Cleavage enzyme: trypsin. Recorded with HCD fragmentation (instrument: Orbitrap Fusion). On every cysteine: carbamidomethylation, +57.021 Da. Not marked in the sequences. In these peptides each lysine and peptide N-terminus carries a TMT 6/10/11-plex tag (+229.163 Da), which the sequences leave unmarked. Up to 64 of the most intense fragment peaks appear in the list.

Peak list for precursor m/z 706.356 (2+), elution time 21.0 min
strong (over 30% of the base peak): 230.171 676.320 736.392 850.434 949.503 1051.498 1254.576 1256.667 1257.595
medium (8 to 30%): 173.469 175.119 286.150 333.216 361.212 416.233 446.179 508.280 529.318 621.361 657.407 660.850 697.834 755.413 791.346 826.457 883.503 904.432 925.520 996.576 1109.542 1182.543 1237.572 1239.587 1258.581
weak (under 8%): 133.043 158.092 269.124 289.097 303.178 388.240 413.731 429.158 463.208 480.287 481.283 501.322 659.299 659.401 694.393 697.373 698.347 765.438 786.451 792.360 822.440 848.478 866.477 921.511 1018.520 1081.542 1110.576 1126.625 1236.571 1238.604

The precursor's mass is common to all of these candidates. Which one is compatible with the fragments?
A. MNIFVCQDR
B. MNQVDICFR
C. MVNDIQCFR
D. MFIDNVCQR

MFIDNVCQR, labeled D.

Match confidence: 99%
Marked peaks:
mz,ion
175.119,y1
303.178,y2
463.208,y3
676.320,y5
791.346,y6
904.432,y7
1051.498,y8
361.212,b1
508.280,b2
621.361,b3
736.392,b4
850.434,b5
949.503,b6
1109.542,b7
158.092,y1-17
286.150,y2-17
446.179,y3-17
659.299,y5-17
333.216,a1
480.287,a2
822.440,a5
921.511,a6
1081.542,a7
289.097,int CQ
133.043,imm. C(cam)
230.171,cleaved tag
Further peaks fit a co-eluting peptide: GELPEAVALQR, charge 2, m/z 706.41; its peaks: b2 416.233, b3 529.318, y6 657.407, b5 755.413, y7 786.451, b6 826.457, y8 883.503, b7 925.520